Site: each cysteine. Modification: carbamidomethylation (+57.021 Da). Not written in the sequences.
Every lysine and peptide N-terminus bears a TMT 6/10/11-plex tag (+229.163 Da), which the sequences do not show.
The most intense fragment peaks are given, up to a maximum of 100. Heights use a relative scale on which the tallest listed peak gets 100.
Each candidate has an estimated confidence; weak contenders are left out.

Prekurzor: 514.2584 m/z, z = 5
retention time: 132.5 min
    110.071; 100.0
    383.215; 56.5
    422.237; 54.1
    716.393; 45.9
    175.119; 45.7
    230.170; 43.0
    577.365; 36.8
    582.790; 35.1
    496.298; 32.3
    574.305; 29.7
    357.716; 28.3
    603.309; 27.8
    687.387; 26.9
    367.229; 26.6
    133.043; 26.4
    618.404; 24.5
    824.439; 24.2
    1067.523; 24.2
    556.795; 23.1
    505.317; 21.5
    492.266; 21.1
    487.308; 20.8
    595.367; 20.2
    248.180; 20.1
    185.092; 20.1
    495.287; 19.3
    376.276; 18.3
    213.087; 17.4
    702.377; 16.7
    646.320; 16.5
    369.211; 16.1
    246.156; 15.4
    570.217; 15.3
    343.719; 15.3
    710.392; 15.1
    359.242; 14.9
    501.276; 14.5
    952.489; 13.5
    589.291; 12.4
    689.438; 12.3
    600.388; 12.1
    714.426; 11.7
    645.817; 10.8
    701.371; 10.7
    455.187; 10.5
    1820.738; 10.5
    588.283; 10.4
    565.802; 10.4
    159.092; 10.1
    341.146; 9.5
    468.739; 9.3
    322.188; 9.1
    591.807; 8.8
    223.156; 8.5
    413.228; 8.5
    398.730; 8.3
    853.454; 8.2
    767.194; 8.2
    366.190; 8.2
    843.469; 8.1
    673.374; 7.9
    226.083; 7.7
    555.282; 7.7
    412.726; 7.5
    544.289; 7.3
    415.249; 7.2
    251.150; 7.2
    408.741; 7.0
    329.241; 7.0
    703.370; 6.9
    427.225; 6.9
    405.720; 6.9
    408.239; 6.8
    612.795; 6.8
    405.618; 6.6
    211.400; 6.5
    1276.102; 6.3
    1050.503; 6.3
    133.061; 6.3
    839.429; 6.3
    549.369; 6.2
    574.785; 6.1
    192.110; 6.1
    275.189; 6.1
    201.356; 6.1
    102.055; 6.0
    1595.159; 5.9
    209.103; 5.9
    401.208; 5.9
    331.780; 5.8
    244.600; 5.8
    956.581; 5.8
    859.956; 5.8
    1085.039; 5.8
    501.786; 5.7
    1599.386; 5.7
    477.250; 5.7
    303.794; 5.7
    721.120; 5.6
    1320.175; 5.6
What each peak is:
y1: 175.119
y2: 246.156
y3: 383.215
y3^2: 192.110
y4: 496.298
y5: 595.367
y6: 710.392
y7: 824.439
y7^2: 412.726
y8: 952.489
y9: 1067.523
y10^2: 582.790
b1: 367.229
b3: 577.365
b4: 714.426
b4^2: 357.716
b5: 843.469
b5^2: 422.237
b7^2: 565.802
b8^2: 645.817
y3-17: 366.190
y9-17: 1050.503
b5-18^2: 413.228
b7-18^2: 556.795
a3: 549.369
int(PD-28): 185.092
int(HA): 209.103
int(PD): 213.087
int(LH-28): 223.156
int(LH): 251.150
int(IHA): 322.188
int(PDQ): 341.146
int(PDQN): 455.187
int(PLHE): 477.250
int(PDQND): 570.217
imm(E): 102.055
imm(H): 110.071
imm(C(cam)): 133.043
imm(W): 159.092
cleaved tag: 230.170
b8^2 13C: 646.320
Candidate sequences:
- HPLHEWTCLPDQNDVIHAR	near certain
Formula: C110[13C]4H172N33[15N]O32S | Monoisotopic mass: 2566.2702 Da | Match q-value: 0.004 | From protein: Nebulin (Neb, A0A571BF58) | Species: Mus musculus | Measured neutral mass: 2566.256 Da | Residues whose order the peaks leave open: P2-L3, W6-T7

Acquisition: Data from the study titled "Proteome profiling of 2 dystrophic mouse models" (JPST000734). Taxonomy: Mus musculus. Protease used: trypsin. Precursors were fragmented using HCD; instrument: Q Exactive.